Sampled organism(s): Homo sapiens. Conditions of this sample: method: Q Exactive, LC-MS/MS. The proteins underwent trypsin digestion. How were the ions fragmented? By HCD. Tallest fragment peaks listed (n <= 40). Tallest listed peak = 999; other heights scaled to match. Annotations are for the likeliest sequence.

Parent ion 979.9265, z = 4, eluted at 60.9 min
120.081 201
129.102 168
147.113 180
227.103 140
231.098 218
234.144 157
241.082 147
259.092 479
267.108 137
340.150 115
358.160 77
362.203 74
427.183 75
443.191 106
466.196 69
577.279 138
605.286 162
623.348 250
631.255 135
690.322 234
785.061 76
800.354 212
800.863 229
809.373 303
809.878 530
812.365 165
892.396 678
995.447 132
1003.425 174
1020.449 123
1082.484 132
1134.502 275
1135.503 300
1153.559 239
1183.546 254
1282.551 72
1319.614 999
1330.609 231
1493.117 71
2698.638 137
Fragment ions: immonium F at 120.081; y1-18 at 129.102; y1 at 147.113; a2 at 231.098; y2 at 234.144; b2-18 at 241.082; b2 at 259.092; b3-18 at 340.150; b3 at 358.160; y3 at 362.203; b4-18 at 427.183; y5 at 605.286; y8 at 892.396; y9-17 at 1003.425; y9 at 1020.449; y10 at 1134.502; y10 iso1 at 1135.503
Possible identities:
* EEVSGSSAAVTENADSDRISDEANSNFNQGTENEQSK [fairly high]
PTMs: none
Chemical formula: C154H242N48O72
Monoisotopic mass: 3915.6751 Da
Precursor mass error: +0.5 ppm
Share of listed intensity explained: 42%
Protein match: Protein ITPRID2 (ITPRID2, P28290)
Taxon: Homo sapiens
Order not shown by the fragments: S4-F27, G30-E32, N33-E34